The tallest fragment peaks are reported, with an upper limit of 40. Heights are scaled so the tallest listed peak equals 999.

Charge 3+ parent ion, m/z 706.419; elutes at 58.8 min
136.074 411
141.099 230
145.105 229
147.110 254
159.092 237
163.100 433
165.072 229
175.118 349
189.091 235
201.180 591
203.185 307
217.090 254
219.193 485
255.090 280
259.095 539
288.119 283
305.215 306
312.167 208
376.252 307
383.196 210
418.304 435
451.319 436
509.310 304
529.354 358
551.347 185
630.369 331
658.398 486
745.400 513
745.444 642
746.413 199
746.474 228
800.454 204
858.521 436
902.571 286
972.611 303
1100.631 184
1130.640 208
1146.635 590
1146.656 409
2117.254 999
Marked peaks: 175.118: y1 +R | 529.354: y5 | 658.398: y6 +E | 745.444: y7 +S | 858.521: y8 +L | 1100.631: y10 +EL | 418.304: b1 +[+304.2054]-L | 509.310: b6++ | 1146.635: b7 +E | 630.369: b8++ +L | 800.454: b4-NH3 | 2117.254: precursor | 305.215: intact tag
Possible peptides:
1) [+304.2054]-LRENLSELLSEALGLR (fairly high)
PTMs: an iTRAQ 8-plex tag on the N-terminus | Cleavages seen: 8 of 15

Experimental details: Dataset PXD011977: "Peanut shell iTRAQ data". The sample was obtained from Arachis hypogaea. The sample: run type: fraction series; material: shell; extract: high-pH reversed-phase peptide fraction; itraq channels: mixed treatment conditions. Proteins were subjected to digestion with trypsin. Data were collected on TripleTOF 5600.